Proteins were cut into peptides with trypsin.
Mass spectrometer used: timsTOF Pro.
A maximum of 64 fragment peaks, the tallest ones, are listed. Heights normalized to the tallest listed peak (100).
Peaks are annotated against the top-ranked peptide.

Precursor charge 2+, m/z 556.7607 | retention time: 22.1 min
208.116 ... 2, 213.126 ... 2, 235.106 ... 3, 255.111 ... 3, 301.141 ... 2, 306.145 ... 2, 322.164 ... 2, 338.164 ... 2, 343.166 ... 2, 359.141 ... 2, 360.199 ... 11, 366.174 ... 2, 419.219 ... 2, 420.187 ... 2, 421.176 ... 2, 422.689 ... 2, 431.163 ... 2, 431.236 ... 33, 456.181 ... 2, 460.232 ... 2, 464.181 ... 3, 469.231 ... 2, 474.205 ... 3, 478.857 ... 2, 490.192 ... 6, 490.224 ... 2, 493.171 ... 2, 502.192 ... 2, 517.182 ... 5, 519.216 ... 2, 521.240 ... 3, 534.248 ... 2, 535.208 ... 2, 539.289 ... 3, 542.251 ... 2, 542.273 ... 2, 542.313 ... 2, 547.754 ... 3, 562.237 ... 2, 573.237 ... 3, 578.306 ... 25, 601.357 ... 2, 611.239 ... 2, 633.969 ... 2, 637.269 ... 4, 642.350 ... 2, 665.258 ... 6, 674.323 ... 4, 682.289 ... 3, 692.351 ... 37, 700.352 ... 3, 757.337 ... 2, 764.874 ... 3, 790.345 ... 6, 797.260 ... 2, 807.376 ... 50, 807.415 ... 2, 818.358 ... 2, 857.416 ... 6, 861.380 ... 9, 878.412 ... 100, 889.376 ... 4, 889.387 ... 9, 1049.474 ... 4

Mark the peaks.
360.199: y3 +ANR; 431.236: y4 +A; 578.306: y5 +F; 692.351: y6 +N; 807.376: y7 +D; 878.412: y8 +A; 521.240: y9^2 +Y; 235.106: b2 +AY; 306.145: b3 +A; 421.176: b4 +D; 535.208: b5 +N; 682.289: b6 +F; 338.164: y6-17^2; 790.345: y7-17; 861.380: y8-17; 665.258: b6-17; 547.754: parent-18^2; 464.181: int. YADN

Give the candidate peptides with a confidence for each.
AYADNFAANR
Assignment confidence: near certain

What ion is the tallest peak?
m/z 878.412: y8, the last 8 residues (ADNFAANR), charge 1+.

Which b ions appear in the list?
b2, b3, b4, b5 and b6.